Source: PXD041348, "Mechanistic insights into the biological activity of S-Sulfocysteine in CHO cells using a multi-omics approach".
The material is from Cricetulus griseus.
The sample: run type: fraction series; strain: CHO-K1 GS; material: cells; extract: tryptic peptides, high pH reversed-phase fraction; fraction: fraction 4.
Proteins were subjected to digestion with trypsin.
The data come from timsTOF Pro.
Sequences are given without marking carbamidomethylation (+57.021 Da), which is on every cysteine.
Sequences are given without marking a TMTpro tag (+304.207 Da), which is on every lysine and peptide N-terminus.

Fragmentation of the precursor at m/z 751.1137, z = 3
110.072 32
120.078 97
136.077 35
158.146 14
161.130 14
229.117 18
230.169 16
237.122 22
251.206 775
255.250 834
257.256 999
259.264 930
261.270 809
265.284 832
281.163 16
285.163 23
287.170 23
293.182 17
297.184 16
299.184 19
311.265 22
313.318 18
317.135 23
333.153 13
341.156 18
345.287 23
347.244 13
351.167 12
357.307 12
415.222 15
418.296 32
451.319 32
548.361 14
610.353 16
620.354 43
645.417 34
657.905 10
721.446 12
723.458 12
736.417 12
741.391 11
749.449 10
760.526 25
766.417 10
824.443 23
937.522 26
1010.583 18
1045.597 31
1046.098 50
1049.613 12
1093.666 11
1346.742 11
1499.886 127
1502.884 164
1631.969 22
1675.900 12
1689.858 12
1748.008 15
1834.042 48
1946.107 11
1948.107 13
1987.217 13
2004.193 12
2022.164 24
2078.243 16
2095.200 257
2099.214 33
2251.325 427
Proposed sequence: LSDFGLCTGLKK
Assignment confidence: strong
Formula: C83[13C]21H174N18[15N]6O27S; Monoisotopic mass: 2250.3228 Da; Error: -1.5 ppm; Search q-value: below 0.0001; Observed mass: 2250.319 Da; Order not fixed by the main ion series: S2-D3, F4-G5, C7-K11
Peaks accounted for:
m/z 451.319: y1
m/z 657.905: y6 2+
m/z 1631.969: y9
m/z 1834.042: y11
m/z 418.296: b1
m/z 620.354: b3
m/z 824.443: b5
m/z 937.522: b6
m/z 2251.325: precursor
m/z 120.078: imm. F